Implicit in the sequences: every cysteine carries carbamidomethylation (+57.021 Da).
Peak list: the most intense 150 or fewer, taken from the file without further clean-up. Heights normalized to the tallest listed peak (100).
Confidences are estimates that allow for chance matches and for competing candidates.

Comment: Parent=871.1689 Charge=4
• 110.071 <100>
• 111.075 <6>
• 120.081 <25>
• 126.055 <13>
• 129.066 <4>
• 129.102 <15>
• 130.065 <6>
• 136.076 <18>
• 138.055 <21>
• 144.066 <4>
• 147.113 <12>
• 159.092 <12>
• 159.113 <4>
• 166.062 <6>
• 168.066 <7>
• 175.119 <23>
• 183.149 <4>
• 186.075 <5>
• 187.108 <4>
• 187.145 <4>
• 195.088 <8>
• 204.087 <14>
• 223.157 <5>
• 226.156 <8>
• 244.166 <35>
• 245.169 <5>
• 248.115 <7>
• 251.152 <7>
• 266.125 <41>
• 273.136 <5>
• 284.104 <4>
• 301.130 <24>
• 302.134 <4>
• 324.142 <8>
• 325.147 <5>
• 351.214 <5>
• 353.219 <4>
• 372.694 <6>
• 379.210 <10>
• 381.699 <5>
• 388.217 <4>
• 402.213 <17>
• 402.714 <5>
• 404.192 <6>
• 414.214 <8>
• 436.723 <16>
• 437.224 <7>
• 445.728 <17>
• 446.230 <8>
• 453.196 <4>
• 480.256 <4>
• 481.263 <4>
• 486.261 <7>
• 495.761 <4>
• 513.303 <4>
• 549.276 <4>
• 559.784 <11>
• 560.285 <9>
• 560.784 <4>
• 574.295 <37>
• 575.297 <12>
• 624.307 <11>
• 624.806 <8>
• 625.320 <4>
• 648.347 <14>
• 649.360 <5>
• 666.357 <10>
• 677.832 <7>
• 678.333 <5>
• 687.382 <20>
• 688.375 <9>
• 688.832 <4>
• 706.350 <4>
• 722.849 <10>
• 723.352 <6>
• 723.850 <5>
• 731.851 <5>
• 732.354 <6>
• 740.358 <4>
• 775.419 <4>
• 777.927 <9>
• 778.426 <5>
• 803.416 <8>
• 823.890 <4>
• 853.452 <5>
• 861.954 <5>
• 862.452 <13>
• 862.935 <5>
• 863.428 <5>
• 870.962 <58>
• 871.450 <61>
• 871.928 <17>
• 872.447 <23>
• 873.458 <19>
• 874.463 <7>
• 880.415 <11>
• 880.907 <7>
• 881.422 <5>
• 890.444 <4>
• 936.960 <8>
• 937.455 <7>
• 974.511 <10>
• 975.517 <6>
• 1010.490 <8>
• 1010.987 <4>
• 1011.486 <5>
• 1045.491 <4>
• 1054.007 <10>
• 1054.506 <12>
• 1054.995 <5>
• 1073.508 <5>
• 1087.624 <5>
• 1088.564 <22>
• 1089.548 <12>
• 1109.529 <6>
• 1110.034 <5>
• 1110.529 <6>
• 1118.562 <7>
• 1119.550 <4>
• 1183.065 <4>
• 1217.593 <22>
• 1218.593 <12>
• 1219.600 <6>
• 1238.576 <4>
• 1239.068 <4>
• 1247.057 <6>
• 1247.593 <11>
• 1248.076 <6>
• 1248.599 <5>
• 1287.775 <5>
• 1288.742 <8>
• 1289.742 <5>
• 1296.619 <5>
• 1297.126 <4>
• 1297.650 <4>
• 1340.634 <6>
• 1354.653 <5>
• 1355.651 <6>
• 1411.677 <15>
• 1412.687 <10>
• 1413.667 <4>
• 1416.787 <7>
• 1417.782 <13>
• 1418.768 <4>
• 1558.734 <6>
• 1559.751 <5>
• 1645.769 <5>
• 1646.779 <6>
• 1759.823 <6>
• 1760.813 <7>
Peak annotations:
- imm. H, 110.071
- imm. H isotope, 111.075
- imm. F, 120.081
- b2+, 129.066
- imm. W, 159.092
- SV-CO internal, 159.113
- y1+, 175.119
- SV internal, 187.108
- GH internal, 195.088
- HL-CO internal, 223.157
- b3-H2O+, 248.115
- HL internal, 251.152
- b3+, 266.125
- a4+, 351.214
- b4+, 379.210
- b8++, 402.213
- b8++ isotope, 402.714
- y3+, 404.192
- b9-H2O++, 436.723
- b9-H2O++ isotope, 437.224
- b9++, 445.728
- b9++ isotope, 446.230
- b5+, 480.256
- b10-H2O++, 486.261
- b6-H2O+, 549.276
- b11++, 559.784
- b11++ isotope, 560.285
- b11++ 2nd isotope, 560.784
- y5+, 574.295
- y5+ isotope, 575.297
- b12++, 624.307
- b12++ isotope, 624.806
- b7-H2O+, 648.347
- b7+, 666.357
- y11++, 677.832
- y11++ isotope, 678.333
- y6+, 687.382
- y12++, 706.350
- b14-H2O++, 722.849
- b14-H2O++ isotope, 723.352
- b14-H2O++ 2nd isotope, 723.850
- b14++, 731.851
- b14++ isotope, 732.354
- a8+, 775.419
- b8+, 803.416
- a9+, 862.452
- y15++, 880.415
- b9+, 890.444
- y16++, 936.960
- y16++ isotope, 937.455
- y8+, 974.511
- y8+ isotope, 975.517
- y17++, 1010.490
- y17++ isotope, 1010.987
- y17++ 2nd isotope, 1011.486
- y18-NH3++, 1045.491
- y18++, 1054.007
- y18++ isotope, 1054.506
- y9+, 1088.564
- y19-NH3++, 1109.529
- y19-NH3++ isotope, 1110.034
- y19-NH3++ 2nd isotope, 1110.529
- b11+, 1118.562
- y10+, 1217.593
- y10+ isotope, 1218.593
- y10+ 2nd isotope, 1219.600
- y21-NH3++, 1238.576
- y21-NH3++ isotope, 1239.068
- b12+, 1247.593
- b12+ isotope, 1248.599
- y22++, 1296.619
- y22++ isotope, 1297.126
- y11+, 1354.653
- y11+ isotope, 1355.651
- y12+, 1411.677
- y12+ isotope, 1412.687
- y13+, 1558.734
- y14+, 1645.769
- y14+ isotope, 1646.779
- y15+, 1759.823
- y15+ isotope, 1760.813
Candidates, best first:
1) AGHLTSVHSVEEQSFINSFGHENTWIGLNDR 99%
Elemental formula: C152H225N45O50 | Theoretical neutral mass: 3480.6447 Da | Precursor error: +0.5 ppm | Protein match: Neurocan (NCAN, G1U0U6) | Protein's organism: Oryctolagus cuniculus | Measured neutral mass: 3480.646 Da

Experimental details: Species of origin: Oryctolagus cuniculus. Experimental condition: material: brain-derived extracellular vesicles. The sample was digested using trypsin. Data acquired on Orbitrap Exploris 240.